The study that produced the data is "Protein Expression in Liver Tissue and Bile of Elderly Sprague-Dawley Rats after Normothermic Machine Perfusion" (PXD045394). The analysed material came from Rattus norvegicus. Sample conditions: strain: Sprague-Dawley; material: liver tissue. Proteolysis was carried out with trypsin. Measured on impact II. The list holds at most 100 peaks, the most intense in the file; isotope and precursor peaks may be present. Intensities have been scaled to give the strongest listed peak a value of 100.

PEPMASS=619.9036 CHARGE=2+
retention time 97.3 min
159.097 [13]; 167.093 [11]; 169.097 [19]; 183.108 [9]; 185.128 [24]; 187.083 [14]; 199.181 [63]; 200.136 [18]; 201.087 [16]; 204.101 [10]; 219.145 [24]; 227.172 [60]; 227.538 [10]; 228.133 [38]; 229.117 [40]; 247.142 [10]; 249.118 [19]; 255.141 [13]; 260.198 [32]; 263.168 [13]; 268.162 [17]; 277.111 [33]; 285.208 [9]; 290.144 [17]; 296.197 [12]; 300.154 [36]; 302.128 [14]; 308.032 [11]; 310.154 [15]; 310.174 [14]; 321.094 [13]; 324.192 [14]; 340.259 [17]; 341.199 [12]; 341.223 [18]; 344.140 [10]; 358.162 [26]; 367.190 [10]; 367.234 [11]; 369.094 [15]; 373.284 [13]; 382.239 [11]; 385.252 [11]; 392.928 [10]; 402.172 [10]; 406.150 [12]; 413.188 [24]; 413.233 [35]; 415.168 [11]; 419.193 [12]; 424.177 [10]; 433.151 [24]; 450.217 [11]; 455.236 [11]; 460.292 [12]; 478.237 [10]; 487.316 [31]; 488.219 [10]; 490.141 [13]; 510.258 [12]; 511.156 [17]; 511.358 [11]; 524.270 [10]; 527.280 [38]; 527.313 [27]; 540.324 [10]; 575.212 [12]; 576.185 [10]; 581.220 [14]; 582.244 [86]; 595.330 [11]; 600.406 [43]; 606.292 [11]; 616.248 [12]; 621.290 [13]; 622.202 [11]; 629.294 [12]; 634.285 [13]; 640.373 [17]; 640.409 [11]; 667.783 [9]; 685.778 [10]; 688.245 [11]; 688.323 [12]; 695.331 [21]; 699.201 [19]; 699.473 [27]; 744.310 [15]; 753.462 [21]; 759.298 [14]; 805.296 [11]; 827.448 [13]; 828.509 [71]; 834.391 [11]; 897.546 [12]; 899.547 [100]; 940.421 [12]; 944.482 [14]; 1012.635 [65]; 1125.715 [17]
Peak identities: 199.181 (a(2)), 227.172 (b(2)), 260.198 (y(2)), 300.154 (internal-AEV), 340.259 (b(3)), 373.284 (y(3)), 487.316 (y(4)), 600.406 (y(5)), 699.473 (y(6)), 828.509 (y(7)), 899.547 (y(8)), 1012.635 (y(9)), 1125.715 (y(10))
Sequence: LLLAEVINIIK [0.99]
PTMs: none
Calculated mass: 1237.8010 Da
Precursor error: -6.7 ppm
Bonds covered: 9 of 10
Protein match: 4-aminobutyrate aminotransferase, mitochondrial (Abat, P50554)
Protein's organism: Rattus norvegicus
Cleavage: one end was not made by the enzyme
Order taken from the database: I10-K11